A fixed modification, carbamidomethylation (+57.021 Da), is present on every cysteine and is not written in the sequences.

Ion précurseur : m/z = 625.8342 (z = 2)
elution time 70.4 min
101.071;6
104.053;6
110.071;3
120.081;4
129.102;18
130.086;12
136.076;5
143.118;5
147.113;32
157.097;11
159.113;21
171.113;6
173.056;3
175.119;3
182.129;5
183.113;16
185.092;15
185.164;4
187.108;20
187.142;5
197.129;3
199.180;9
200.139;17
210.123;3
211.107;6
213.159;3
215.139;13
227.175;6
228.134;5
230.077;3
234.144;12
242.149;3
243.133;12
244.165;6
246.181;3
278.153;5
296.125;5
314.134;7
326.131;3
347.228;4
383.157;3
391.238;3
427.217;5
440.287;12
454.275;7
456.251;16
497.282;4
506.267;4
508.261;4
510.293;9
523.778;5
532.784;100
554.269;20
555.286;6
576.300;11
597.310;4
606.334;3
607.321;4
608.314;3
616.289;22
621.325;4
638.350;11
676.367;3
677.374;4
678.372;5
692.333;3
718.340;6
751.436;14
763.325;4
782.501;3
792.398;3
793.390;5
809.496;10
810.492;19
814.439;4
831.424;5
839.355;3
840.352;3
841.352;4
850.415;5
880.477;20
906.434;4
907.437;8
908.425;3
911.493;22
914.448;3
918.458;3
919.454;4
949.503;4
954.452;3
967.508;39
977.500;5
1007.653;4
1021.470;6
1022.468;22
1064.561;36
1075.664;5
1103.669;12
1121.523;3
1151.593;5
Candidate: VSPSEIQYLSK
Conf.: almost certain, 99%
Other candidates: none close
Formula: C56H91N13O19 | Neutral mass: 1249.654 Da | Order not fixed by the main ion series: none
Annotation: Q immonium 101.071, y1-H2O 129.102, y1-NH3 130.086, Y immonium 136.076, y1 147.113, internal SP-CO 157.097, a2 159.113, internal SP 185.092, b2 187.108, internal EI-CO 215.139, y2 234.144, internal IQ 242.149, internal EI 243.133, internal PSE-H2O 296.125, internal PSE 314.134, y3 347.228, internal PSEI 427.217, y4 510.293, y9-H2O++ 523.778, y9++ 532.784, y10++ 576.300, y5-NH3 621.325, y5 638.350, internal PSEIQY 718.340, y6 751.436, y7 880.477, y8-H2O 949.503, y8 967.508, y9 1064.561, y10 1151.593

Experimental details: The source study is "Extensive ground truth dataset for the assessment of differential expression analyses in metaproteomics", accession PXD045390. Cleaved with trypsin. The instrument in this experiment was Orbitrap Exploris 480; ions were fragmented by HCD.